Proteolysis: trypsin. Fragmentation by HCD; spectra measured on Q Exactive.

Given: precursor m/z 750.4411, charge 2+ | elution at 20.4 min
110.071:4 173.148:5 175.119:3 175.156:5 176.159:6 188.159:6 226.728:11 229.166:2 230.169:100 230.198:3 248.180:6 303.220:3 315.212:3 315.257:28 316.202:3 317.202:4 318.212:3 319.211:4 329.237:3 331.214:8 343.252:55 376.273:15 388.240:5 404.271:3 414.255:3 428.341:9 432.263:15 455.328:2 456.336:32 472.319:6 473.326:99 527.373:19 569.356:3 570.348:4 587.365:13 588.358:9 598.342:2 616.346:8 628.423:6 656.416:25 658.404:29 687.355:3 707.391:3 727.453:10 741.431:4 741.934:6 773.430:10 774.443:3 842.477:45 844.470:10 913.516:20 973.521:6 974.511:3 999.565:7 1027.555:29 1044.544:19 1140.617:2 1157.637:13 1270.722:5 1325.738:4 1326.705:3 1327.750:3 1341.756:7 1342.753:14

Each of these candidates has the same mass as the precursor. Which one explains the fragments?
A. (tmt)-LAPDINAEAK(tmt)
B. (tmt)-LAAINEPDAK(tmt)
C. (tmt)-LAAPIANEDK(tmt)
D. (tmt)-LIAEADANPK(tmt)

(tmt)-LIAEADANPK(tmt), listed as D. Matching b and y ions: 3 for A, 3 for B, 3 for C and 16 for D.

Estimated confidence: 99%
Identified fragments:
tag ion	230.169
a1	315.257
b1	343.252
y1	376.273
a2	428.341
b2	456.336
y2	473.326
b3	527.373
y3-H2O	569.356
y3-NH3	570.348
y3	587.365
y3 M+1	588.358
a4	628.423
b4	656.416
y4	658.404
b5	727.453
p-H2O²⁺	741.431
p-NH3²⁺	741.934
y5	773.430
y5 M+1	774.443
b6	842.477
y6	844.470
b7	913.516
a8	999.565
b8	1027.555
y8	1044.544
y9	1157.637